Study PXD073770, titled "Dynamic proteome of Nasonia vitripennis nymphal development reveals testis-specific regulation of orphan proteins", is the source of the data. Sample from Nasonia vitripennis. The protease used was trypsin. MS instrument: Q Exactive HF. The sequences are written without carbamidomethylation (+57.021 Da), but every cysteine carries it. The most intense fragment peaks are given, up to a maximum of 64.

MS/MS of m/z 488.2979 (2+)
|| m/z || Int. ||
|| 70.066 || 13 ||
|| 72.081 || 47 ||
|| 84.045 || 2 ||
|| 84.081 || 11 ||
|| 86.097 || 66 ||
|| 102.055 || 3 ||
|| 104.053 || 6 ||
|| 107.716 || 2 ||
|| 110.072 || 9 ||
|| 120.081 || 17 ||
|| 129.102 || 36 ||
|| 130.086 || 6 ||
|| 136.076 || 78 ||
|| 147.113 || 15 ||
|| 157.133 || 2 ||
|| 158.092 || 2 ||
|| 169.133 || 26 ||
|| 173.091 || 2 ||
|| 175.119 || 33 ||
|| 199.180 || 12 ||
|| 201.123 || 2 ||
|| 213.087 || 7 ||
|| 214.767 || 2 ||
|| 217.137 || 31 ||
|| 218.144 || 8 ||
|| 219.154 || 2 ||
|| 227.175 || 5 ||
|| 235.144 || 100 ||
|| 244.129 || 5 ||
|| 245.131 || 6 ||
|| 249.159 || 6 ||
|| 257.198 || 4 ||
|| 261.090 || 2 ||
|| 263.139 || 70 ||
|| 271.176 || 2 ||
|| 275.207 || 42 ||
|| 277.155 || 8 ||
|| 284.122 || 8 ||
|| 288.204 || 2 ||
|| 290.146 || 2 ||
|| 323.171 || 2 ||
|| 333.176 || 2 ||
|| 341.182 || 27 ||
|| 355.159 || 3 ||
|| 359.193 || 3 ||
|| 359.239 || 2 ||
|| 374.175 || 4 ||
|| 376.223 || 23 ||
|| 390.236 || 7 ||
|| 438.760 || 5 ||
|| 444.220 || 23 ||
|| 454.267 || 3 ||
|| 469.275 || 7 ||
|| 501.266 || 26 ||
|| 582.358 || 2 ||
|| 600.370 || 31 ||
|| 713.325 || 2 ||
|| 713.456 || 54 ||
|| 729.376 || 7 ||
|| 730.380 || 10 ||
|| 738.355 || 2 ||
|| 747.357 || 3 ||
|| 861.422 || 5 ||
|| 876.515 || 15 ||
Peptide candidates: {"VYLLPDKK": 0.99}
Chemical formula: C47H78N10O12 | Theoretical neutral mass: 974.5801 Da | Error: +1.2 ppm | Matched intensity: 73%
Fragment annotation:
70.066 immonium P
72.081 immonium V
84.081 immonium K-NH3
86.097 immonium L/I
129.102 y1-H2O
130.086 y1-NH3
136.076 immonium Y
147.113 y1
199.180 internal LL-CO
213.087 internal PD
227.175 internal LL
235.144 a2
244.129 internal DK
245.131 b2-H2O
249.159 internal YL-CO
257.198 y2-H2O
263.139 b2
275.207 y2
277.155 internal YL
341.182 internal PDK
376.223 b3
390.236 y3
438.760 y7++
454.267 internal LPDK
469.275 y4-H2O
582.358 y5-H2O
600.370 y5
713.456 y6
876.515 y7
Further peaks fit a co-eluting peptide: IMEVPADAK, 2+, precursor 487.25. Ions: y3 333.176, b3 374.175, y5 501.266, y7 729.376